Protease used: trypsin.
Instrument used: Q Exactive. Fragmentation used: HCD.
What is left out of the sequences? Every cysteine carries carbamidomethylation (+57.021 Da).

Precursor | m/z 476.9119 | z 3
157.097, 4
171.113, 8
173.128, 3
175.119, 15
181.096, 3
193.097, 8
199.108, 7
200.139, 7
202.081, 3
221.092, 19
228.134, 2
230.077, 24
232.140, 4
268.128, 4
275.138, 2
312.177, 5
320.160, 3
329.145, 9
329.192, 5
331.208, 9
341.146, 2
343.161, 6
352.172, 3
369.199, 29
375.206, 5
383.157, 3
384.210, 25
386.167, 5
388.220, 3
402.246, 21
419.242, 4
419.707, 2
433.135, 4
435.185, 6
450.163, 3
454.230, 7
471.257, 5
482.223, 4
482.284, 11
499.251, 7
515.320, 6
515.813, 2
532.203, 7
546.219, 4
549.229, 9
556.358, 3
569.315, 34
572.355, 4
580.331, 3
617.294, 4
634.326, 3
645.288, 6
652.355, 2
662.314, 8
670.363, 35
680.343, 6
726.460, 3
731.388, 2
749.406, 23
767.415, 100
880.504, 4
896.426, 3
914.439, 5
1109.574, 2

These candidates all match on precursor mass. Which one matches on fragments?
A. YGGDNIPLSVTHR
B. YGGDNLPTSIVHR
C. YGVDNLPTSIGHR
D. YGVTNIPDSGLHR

C, namely YGVDNLPTSIGHR. b and y ions with a match: 3 for A, 3 for B, 15 for C and 7 for D.

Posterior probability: 99%
Identified fragments: internal GV at 157.097, internal IG at 171.113, y1 at 175.119, internal PT-H2O at 181.096, a2 at 193.097, internal PT at 199.108, internal NL-CO at 200.139, internal DN-CO at 202.081, b2 at 221.092, internal NL at 228.134, internal DN at 230.077, y2 at 312.177, b3 at 320.160, internal VDN at 329.145, internal DNL at 343.161, y3-NH3 at 352.172, y3 at 369.199, y7-H2O²⁺ at 375.206, y7²⁺ at 384.210, internal GVDN at 386.167, b4 at 435.185, y4 at 482.284, b5-NH3 at 532.203, b5 at 549.229, y5 at 569.315, b6-NH3 at 645.288, y6-H2O at 652.355, b6 at 662.314, y6 at 670.363, y7-H2O at 749.406, y7 at 767.415, y8 at 880.504, y10 at 1109.574